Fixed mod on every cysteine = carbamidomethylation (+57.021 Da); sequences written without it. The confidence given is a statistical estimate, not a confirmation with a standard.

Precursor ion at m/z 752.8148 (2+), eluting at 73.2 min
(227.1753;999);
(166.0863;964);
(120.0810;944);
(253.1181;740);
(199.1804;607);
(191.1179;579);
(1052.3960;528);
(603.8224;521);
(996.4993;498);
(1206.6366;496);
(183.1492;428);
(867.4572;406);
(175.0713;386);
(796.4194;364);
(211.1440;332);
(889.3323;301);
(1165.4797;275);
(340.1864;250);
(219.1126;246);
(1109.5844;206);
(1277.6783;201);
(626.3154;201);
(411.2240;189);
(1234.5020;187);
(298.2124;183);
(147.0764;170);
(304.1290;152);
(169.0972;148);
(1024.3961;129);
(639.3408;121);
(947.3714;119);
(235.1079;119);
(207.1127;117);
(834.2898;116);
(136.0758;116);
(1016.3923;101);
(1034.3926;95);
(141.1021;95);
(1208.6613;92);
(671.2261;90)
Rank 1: AFSESDHDYISSF
Est. probability: 99%
Modified residues: none | Precursor error: -0.2 ppm | Share of listed intensity explained: 41% | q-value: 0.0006 | Termini: one end was not made by the enzyme | Residues whose order the peaks leave open: A1-F2, S3-D8
Explained peaks: {"120.0810": "imm F", "136.0758": "imm Y", "166.0863": "y1", "191.1179": "a2", "219.1126": "b2", "235.1079": "y2-H2O", "253.1181": "y2", "889.3323": "b8", "1024.3961": "a9", "1034.3926": "b9-H2O", "1052.3960": "b9", "1165.4797": "b10", "1234.5020": "b11-H2O"}

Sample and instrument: The origin of the sample is Giardia lamblia ATCC 50803. Experimental condition: material: trophozoite cells; medium: TYI-S-33; strain: WB-C6; genotype: parental, metronidazole sensitive. Proteins were digested with trypsin. The spectra come from Q Exactive Plus, and fragmentation was by HCD.